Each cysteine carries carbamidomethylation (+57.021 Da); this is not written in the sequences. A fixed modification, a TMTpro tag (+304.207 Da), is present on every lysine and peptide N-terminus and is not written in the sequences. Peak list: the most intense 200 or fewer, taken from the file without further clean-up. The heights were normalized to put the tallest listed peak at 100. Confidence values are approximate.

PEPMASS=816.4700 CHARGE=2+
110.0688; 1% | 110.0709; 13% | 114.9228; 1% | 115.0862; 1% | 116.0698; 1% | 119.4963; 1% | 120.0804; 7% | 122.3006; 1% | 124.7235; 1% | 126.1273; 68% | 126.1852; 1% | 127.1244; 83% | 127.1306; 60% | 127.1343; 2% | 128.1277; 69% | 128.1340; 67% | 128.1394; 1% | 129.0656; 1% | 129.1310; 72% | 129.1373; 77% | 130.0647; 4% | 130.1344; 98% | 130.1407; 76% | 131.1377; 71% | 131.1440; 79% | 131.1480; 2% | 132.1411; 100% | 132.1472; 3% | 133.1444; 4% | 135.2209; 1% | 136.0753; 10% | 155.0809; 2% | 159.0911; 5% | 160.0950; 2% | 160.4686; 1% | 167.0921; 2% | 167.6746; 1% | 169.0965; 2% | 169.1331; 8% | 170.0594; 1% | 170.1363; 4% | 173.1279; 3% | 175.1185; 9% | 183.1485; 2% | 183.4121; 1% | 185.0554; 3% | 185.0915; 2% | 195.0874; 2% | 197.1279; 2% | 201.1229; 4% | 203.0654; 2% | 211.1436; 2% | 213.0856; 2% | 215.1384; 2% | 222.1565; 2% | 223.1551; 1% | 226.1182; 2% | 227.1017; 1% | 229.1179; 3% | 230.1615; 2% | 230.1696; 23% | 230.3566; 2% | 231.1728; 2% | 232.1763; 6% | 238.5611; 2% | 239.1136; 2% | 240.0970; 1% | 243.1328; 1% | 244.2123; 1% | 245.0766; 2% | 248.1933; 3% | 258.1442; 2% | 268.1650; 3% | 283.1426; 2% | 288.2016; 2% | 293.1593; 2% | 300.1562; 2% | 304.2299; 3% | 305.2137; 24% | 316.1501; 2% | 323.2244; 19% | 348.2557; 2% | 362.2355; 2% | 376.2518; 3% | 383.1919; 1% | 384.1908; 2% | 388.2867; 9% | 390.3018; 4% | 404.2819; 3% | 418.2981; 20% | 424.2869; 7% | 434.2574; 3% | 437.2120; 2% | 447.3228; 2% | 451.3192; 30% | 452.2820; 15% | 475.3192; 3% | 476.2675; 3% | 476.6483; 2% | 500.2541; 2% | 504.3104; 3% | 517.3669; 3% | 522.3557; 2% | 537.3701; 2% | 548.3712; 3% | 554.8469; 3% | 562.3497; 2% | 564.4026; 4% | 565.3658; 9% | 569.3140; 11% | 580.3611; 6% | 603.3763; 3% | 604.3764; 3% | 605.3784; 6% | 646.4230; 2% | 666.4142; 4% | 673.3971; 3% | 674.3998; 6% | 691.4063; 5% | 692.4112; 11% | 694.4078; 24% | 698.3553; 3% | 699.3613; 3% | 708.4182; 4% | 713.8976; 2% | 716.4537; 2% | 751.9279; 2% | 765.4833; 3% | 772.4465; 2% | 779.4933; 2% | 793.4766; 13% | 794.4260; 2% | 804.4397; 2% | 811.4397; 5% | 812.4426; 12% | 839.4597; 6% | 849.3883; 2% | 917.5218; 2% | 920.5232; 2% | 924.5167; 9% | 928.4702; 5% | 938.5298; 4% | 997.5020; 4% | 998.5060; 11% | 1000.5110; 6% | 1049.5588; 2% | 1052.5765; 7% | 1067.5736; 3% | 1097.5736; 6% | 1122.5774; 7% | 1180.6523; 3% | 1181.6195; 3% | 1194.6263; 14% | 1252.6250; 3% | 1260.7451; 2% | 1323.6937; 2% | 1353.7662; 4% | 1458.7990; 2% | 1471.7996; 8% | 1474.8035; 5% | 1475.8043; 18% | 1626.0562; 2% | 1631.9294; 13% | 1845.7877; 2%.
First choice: FLEVMQEK - 99%
Error: +0.3 ppm
Explained intensity: 71%
Neutral mass: 1630.925 Da
Order not shown by the fragments: none
Fragment assignments:
- imm(F), 120.0804
- reporter ion, 126.1273
- reporter ion, 127.1244
- reporter ion, 127.1306
- reporter ion, 127.1343
- reporter ion, 128.1277
- reporter ion, 128.1340
- reporter ion, 128.1394
- reporter ion, 129.1310
- reporter ion, 129.1373
- reporter ion, 130.1344
- reporter ion, 130.1407
- reporter ion, 131.1377
- reporter ion, 131.1440
- reporter ion, 131.1480
- reporter ion, 132.1411
- reporter ion, 132.1472
- reporter ion, 133.1444
- whole tag, 305.2137
- a1, 424.2869
- y1, 451.3192
- b1, 452.2820
- a2, 537.3701
- y2-H2O, 562.3497
- b2, 565.3658
- y2, 580.3611
- a3, 666.4142
- b3, 694.4078
- y3, 708.4182
- a4, 765.4833
- b4, 793.4766
- y4, 839.4597
- y5-H2O, 920.5232
- b5, 924.5167
- y5, 938.5298
- y6-H2O, 1049.5588
- b6, 1052.5765
- y6, 1067.5736
- y7, 1180.6523
- b7, 1181.6195
- precursor, 1631.9294
Another precursor seems to contribute: LWSLDSDEPVADIEGHTVR/3 at m/z 815.09, with y1 175.1185, y5 569.3140, b2 604.3764, b3 691.4063, y6 698.3553, y7 811.4397, y9 997.5020

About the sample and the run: Source organism: Mus musculus. The sample: material: chondrocytes; extract: total protein (unenriched); fraction: 12. The sample was digested using trypsin. The measurements were made on Orbitrap Fusion Lumos.